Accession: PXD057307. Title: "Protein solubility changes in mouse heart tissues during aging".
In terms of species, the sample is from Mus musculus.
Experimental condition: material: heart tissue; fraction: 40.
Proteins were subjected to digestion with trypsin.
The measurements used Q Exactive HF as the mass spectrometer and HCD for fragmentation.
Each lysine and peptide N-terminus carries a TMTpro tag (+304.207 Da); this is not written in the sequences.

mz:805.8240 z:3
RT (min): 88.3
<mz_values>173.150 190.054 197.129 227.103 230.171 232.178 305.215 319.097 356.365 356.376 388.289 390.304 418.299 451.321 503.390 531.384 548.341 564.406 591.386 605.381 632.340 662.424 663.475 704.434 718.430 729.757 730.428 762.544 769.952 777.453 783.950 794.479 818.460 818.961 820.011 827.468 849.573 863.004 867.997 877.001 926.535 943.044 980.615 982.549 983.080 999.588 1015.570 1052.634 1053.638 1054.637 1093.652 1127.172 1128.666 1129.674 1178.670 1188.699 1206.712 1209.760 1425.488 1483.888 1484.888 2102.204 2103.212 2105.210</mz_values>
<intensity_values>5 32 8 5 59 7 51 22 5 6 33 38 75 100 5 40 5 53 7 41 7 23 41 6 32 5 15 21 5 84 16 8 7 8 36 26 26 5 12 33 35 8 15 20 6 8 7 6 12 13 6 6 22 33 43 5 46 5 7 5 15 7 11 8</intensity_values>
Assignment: ILMDKPEMSVVLK
Match confidence: 0.99
Calculated monoisotopic mass: 2414.4462 Da | Precursor error: +1.6 ppm | Matched intensity: 66% | Bond coverage: 11 of 12 | From protein: Puromycin-sensitive aminopeptidase (Npepps, Q11011) | Residues: 560-572 | Measured neutral mass: 2414.450 Da | Order not shown by the fragments: P6-E7
Fragment matches: 227.10 is PE internal, 305.22 is cleaved tag, 390.30 is a1, 418.30 is b1, 451.32 is y1, 503.39 is a2, 531.38 is b2, 548.34 is DK internal, 564.41 is y2, 605.38 is b5^2, 662.42 is b3, 663.48 is y3, 718.43 is b7^2, 762.54 is y4, 777.45 is b4, 783.95 is b8^2, 818.46 is b9-H2O^2, 818.96 is b9-H2O^2+i, 820.01 is y9^2, 827.47 is b9^2, 849.57 is y5, 868.00 is b10-H2O^2, 877.00 is b10^2, 926.54 is b11^2, 943.04 is y11^2, 980.62 is y6, 983.08 is b12^2, 999.59 is y12^2, 1188.70 is y8-H2O, 1206.71 is y8, 1209.76 is b5